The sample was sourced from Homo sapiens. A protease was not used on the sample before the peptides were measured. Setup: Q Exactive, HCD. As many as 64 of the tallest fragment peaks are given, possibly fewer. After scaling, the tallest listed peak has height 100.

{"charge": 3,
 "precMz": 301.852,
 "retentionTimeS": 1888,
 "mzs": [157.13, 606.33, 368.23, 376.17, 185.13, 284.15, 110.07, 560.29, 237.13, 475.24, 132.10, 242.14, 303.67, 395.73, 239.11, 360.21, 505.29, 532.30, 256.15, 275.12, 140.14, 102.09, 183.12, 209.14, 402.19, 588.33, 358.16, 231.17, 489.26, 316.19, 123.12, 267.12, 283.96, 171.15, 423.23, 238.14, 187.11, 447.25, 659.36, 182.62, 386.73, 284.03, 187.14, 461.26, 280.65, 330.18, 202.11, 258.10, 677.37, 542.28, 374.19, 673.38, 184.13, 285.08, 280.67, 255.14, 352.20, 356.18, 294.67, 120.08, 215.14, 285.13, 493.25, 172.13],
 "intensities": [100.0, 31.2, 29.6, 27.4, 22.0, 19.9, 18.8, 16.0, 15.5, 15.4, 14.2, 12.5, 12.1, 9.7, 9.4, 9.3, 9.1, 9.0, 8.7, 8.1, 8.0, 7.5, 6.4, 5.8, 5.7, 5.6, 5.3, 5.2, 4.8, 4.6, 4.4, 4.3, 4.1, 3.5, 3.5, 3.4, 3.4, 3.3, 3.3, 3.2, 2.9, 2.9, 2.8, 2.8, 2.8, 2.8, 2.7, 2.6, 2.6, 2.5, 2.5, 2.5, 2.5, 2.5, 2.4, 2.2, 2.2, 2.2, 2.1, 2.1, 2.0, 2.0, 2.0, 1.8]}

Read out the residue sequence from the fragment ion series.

Precursor at m/z 301.852 and 3+, hence neutral mass 902.534 Da.

y ions in order from the C-terminus, measured from water plus a proton (19.018):
y1 132.10: +113.08 = L/I
y2 231.17: +99.07 = V
y3 368.23: +137.06 = H
y4 505.29: +137.06 = H
y5 606.33: +101.04 = T
MH+ minus the last y ion: 297.21 = a stretch of undetermined residues

b ions read from the N-terminal end; the starting point is a proton (1.007):
b2 185.13: +184.12 = a gap that could be A + L/I
b? 673.38: +488.25 = a stretch of undetermined residues
Taking water and the last b ion from MH+ leaves 212.15 = a gap that could be L/I + V

Across the two ladders, b 185.13 to the complement of y 606.33: 113.09 = L/I

Putting the steps together: [gap 184.12]LTHHVL. This is not a full sequence. Leu and Ile weigh the same, so both are written L.

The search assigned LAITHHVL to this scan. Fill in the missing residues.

184.12 Da is LA, whose residues add up to 184.121.
Its calculated mass is 902.534 Da, and the precursor gives 902.534.

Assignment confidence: 99%
Explained peaks: {"immonium H": 110.07, "y1": 132.10, "a2": 157.13, "b2": 185.13, "IT-CO internal": 187.14, "HV-CO internal": 209.14, "IT internal": 215.14, "y2": 231.17, "HV internal": 237.13, "TH internal": 239.11, "HH internal": 275.12, "y5-H2O^2+": 294.67, "y5^2+": 303.67, "ITH internal": 352.20, "THH-H2O internal": 358.16, "y6^2+": 360.21, "y3": 368.23, "HHV internal": 374.19, "THH internal": 376.17, "b7^2+": 386.73, "y7^2+": 395.73, "AITH internal": 423.23, "THHV internal": 475.24, "ITHH internal": 489.26, "y4": 505.29, "y5-H2O": 588.33, "y5": 606.33, "b6": 673.38}